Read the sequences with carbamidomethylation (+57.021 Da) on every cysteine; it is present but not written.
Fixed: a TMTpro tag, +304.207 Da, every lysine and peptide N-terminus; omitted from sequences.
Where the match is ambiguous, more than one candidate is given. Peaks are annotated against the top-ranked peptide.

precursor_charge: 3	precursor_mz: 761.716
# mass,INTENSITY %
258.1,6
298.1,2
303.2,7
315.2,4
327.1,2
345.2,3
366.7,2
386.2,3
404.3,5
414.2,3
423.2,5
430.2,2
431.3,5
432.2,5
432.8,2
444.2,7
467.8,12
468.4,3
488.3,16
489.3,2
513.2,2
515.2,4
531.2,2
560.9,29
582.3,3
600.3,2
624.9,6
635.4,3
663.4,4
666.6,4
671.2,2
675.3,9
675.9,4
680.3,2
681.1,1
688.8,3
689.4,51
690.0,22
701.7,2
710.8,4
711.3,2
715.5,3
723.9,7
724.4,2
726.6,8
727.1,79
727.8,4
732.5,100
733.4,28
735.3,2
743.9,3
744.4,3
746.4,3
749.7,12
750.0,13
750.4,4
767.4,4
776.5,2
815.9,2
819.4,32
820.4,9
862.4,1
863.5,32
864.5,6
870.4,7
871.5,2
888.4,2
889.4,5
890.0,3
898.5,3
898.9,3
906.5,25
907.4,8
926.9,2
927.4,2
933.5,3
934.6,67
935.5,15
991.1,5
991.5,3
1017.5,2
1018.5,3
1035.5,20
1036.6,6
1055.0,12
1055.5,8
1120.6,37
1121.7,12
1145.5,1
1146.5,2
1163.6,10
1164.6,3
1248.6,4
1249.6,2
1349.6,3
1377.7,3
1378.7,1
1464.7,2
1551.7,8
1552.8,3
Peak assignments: y(2) +QR 303.2 | y(3) +Q 431.3 | y(4) +G 488.3 | y(6) +PF 732.5 | y(7) +S 819.4 | y(8) +S 906.5 | y(9) +E 1035.5 | y(10) +Q 1163.6 | y(10)²⁺ 582.3 | y(11) +W 1349.6 | y(11)²⁺ 675.3 | y(12)²⁺ +A 710.8 | b(1) +V 404.3 | b(4) +SGD 663.4 | b(6) +TV 863.5 | b(7) +A 934.6 | b(7)²⁺ 467.8 | b(8) +W 1120.6 | b(8)²⁺ 560.9 | b(9) +Q 1248.6 | b(9)²⁺ 624.9 | b(10) +E 1377.7 | b(10)²⁺ 689.4 | b(11) +S 1464.7 | b(12) +S 1551.7 | b(12)²⁺ 776.5 | b(14)²⁺ +PF 898.5 | b(16)²⁺ +GQ 991.1 | b(17)²⁺ +Q 1055.0 | y(9)-H2O 1017.5 | y(9)-NH3 1018.5 | y(10)-NH3 1146.5 | b(5)-H2O 746.4 | b(11)-H2O²⁺ 723.9 | y(4) isotope 489.3 | y(6) isotope 733.4 | y(7) isotope 820.4 | b(6) isotope 864.5 | y(8) isotope 907.4 | b(7) isotope 935.5 | y(9) isotope 1036.6 | b(8) isotope 1121.7 | y(10) isotope 1164.6 | b(9) isotope 1249.6 | b(10) isotope 1378.7 | b(12) isotope 1552.8
Shortlist:
1. VSGDTVAWQESSPFGQQR, 99%
PTMs: only the fixed ones
Chemical formula: C93[13C]7H152N26[15N]2O33
Monoisotopic mass: 2282.1252 Da
Bond coverage: 13 of 17
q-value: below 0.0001
Organism: Streptomyces formicae
Measured neutral mass: 2282.126 Da

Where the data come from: The origin of the sample is Streptomyces formicae. Recorded for this sample: material: whole-cell biomass; medium: SFM agar; time: 5 days growth. enzyme=trypsin. Spectra were acquired by CID fragmentation; the instrument was Orbitrap Eclipse. The fragment scans are low resolution (about ±0.5 m/z).